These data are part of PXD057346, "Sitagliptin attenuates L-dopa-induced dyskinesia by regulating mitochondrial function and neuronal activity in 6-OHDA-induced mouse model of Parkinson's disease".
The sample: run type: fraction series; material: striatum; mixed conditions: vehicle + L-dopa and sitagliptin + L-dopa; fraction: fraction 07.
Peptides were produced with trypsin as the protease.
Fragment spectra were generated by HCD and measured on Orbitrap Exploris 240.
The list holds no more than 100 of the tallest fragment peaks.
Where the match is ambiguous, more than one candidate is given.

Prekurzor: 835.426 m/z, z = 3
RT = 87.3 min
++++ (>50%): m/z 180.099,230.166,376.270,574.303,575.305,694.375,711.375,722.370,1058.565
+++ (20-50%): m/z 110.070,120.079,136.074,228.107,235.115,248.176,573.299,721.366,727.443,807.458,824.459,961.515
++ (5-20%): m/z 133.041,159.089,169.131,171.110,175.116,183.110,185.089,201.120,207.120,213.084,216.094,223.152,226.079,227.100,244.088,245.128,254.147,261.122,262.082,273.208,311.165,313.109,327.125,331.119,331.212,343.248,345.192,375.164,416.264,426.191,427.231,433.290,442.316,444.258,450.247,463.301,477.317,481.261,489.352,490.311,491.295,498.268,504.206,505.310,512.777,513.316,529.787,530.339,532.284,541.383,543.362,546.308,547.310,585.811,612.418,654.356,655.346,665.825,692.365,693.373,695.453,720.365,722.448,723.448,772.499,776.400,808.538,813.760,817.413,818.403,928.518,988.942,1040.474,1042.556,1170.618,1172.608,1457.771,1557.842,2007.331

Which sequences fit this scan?
  LM[+15.9949]NESLMLVTALNPHIGYDK[+229.1629] - 0.98

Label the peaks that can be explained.
110.070 → imm. H
136.074 → imm. Y
230.166 → tag ion
261.122 → b2
311.165 → b3-CH4SO
313.109 → int(NES-H2O)
331.119 → int(NES)
375.164 → b3
376.270 → y1
481.261 → y6++
491.295 → y2
504.206 → b4
529.787 → y7++
654.356 → y3
711.375 → y4
824.459 → y5
961.515 → y6
1058.565 → y7
1172.608 → y8
1457.771 → y11

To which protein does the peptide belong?
Fumarate hydratase, mitochondrial (Fh, P97807), residues 445 to 464; the same sequence is also encoded elsewhere (other genes: 1).

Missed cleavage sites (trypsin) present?
No missed cleavages.

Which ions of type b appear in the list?
b2, b3 and b4.